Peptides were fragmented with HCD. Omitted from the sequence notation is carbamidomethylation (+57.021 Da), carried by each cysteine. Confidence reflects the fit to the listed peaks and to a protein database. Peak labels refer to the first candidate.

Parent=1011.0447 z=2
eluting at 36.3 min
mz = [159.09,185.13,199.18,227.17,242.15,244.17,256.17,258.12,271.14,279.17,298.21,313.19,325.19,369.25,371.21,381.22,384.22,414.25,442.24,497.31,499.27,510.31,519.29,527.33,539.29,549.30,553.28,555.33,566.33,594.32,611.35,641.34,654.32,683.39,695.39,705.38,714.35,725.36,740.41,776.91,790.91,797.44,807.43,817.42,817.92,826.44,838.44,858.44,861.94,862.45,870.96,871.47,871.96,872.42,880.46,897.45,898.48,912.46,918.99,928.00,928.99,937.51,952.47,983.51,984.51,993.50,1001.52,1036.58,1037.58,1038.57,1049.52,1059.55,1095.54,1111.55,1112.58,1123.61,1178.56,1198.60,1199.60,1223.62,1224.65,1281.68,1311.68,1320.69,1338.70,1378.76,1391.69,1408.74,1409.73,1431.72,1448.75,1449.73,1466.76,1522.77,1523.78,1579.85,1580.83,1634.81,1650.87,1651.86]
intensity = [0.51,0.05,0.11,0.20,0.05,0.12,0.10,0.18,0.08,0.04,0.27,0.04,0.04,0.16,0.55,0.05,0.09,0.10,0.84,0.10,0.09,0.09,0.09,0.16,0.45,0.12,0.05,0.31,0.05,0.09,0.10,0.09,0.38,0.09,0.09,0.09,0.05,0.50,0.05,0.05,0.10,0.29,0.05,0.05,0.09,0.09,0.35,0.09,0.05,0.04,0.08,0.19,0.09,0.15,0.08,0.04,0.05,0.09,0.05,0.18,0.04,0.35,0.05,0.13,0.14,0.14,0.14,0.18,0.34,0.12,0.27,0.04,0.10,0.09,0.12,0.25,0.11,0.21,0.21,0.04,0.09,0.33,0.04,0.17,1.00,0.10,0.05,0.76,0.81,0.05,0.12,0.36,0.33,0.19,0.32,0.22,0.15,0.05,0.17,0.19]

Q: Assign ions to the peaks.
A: {"159.09": "immonium W", "185.13": "b2", "242.15": "int LQ", "244.17": "y2", "258.12": "int WA", "313.19": "int ALQ", "371.21": "b3", "381.22": "y3", "414.25": "a4", "442.24": "b4", "499.27": "int WALQ", "527.33": "a5", "539.29": "y5", "555.33": "b5", "641.34": "y13++", "654.32": "y6", "683.39": "b6", "725.36": "y7", "740.41": "b7", "797.44": "b8", "838.44": "y8", "880.46": "b9-H2O", "898.48": "b9", "918.99": "y18++", "928.99": "b19-H2O++", "937.51": "y9", "1036.58": "y10", "1123.61": "y11", "1224.65": "y12", "1281.68": "y13", "1320.69": "y14-H2O", "1338.70": "y14", "1448.75": "y15-H2O", "1449.73": "y15-NH3", "1466.76": "y15", "1522.77": "b16-NH3", "1523.78": "b16-NH3 M+1", "1579.85": "y16", "1650.87": "y17", "1651.86": "y17 M+1"}

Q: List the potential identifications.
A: {"ALWALQGGTSVVIAN[+0.9840]GTHPK": "very strong"}

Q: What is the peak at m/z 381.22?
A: The ion at m/z 381.22 is y3, corresponding to the last 3 residues (HPK), charge 1+.

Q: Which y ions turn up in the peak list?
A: y2, y3, y5, y6, y7, y8, y9, y10, y11, y12, y13, y14, y15, y16, y17 and y18.

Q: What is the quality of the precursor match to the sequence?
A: Calculated m/z: 1011.0444; error: +0.3 ppm.

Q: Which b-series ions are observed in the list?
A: b2, b3, b4, b5, b6, b7, b8 and b9.